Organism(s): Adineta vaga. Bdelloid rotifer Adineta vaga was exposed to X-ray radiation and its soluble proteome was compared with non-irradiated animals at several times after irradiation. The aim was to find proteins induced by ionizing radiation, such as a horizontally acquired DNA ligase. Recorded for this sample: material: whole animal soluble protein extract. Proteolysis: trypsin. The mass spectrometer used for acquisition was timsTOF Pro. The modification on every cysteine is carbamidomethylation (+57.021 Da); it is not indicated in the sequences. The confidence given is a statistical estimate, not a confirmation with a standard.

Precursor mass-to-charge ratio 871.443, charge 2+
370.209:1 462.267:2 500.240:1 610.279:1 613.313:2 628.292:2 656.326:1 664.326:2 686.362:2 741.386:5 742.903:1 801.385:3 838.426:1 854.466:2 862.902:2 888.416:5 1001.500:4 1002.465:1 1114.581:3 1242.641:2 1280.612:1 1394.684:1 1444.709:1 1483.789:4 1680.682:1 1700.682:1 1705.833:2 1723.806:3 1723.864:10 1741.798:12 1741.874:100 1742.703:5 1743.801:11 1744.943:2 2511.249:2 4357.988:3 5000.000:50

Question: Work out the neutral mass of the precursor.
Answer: Computed: 1740.871 Da. Method: (m/z − 1.00728) × 2.

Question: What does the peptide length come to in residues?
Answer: Length: 15 residues.

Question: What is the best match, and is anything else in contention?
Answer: EELQQLLSHSDISSR (confidence 99%)

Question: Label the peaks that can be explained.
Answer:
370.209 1 none
462.267 2 y4+
500.240 1 b4+
610.279 1 b5-H2O+
613.313 2 y11-NH3++
628.292 2 b5+
656.326 1 none
664.326 2 y6+
686.362 2 none
741.386 5 none
742.903 1 none
801.385 3 y7+
838.426 1 none
854.466 2 b7+
862.902 2 none
888.416 5 y8+
1001.500 4 y9+
1002.465 1 none
1114.581 3 y10+
1242.641 2 y11+
1280.612 1 b11+
1394.684 1 none
1444.709 1 none
1483.789 4 y13+
1680.682 1 none
1700.682 1 none
1705.833 2 none
1723.806 3 none
1723.864 10 none
1741.798 12 none
1741.874 100 precursor+
1742.703 5 none
1743.801 11 none
1744.943 2 none
2511.249 2 none
4357.988 3 none
5000.000 50 none

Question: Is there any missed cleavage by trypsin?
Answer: It has none.

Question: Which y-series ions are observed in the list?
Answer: y4, y6, y7, y8, y9, y10, y11 and y13.

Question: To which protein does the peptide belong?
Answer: ADP-ribosylation factor-like protein 6 (XAT740_LOCUS58196, A0A816G156, Adineta ricciae), residues 107 to 121.